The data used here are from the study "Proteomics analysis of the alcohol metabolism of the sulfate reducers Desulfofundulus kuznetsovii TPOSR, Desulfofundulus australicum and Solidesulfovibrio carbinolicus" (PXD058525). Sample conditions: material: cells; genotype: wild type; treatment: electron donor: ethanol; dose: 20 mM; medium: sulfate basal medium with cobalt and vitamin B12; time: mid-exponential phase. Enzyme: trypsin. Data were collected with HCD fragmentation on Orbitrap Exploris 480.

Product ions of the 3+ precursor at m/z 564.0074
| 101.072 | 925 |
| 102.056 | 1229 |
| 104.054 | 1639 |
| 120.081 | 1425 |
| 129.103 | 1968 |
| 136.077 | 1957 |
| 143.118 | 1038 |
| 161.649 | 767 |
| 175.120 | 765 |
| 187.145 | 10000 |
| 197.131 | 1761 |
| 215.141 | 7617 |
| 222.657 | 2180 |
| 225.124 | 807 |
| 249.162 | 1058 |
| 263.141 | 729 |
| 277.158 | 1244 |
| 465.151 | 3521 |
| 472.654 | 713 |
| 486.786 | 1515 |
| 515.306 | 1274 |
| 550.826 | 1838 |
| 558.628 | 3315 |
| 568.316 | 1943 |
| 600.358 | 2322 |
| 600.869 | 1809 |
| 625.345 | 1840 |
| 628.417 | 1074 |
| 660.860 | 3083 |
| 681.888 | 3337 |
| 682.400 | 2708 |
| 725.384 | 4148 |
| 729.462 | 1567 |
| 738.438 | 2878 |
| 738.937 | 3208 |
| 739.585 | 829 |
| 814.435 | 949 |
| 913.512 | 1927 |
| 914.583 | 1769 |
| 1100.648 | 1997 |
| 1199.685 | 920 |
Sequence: TLLYVADGKTVAALVR (0.99)
Modified residues: none
Elemental formula: C77H132N20O22
Error: +10.6 ppm
Explained intensity: 53%
Backbone bonds with an ion: 9 of 15
Protein: Proline--tRNA ligase (proS, A0A4P6HQB2)
Observed mass: 1689.000 Da
Peak identities: 136.077 (Imm-Y); 175.120 (y1); 187.145 (a2); 197.131 (b2-H2O); 215.141 (b2); 249.162 (internal-LY-CO); 263.141 (internal-YV); 277.158 (internal-LY); 515.306 (y10 2+); 550.826 (y11 2+); 600.358 (y12 2+); 628.417 (y6); 681.888 (y13 2+); 729.462 (y7); 738.438 (y14 2+); 738.937 (y14 2+ 13C); 914.583 (y9); 1100.648 (y11)